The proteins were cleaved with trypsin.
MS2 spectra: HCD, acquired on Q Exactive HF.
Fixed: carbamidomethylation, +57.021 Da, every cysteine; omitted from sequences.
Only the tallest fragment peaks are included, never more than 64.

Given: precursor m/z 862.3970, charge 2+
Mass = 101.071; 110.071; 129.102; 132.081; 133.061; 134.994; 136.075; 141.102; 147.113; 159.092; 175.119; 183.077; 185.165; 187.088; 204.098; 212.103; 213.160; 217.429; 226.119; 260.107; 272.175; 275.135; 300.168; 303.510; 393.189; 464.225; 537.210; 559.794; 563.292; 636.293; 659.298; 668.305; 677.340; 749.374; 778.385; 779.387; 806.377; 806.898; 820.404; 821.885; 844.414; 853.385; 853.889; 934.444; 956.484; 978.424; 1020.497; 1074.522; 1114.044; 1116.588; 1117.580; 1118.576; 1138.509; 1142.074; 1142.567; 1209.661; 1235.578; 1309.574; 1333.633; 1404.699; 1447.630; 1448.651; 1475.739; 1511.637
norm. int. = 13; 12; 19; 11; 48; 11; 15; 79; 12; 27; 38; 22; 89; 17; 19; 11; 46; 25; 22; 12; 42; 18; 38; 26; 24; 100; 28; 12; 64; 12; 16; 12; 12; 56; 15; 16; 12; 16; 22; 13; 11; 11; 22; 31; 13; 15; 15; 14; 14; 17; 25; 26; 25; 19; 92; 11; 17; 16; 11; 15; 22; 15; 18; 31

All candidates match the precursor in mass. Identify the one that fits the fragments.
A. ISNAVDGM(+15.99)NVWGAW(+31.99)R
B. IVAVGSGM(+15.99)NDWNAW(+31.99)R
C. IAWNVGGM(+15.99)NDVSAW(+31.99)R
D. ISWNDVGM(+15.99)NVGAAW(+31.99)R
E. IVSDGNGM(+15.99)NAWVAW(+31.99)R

Choose E, IVSDGNGM(+15.99)NAWVAW(+31.99)R.

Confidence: 90%
Annotation: {"y3": 464.23, "a2": 185.17, "y4": 563.29, "y5": 749.37, "b2": 213.16, "y1": 175.12, "y13": 1511.64, "W immonium": 159.09, "y9": 1138.51, "y2": 393.19, "y6": 820.40, "y13-CH4SO": 1447.63, "p-NH3^2": 853.89, "y11": 1309.57, "p-H2O^2": 853.39}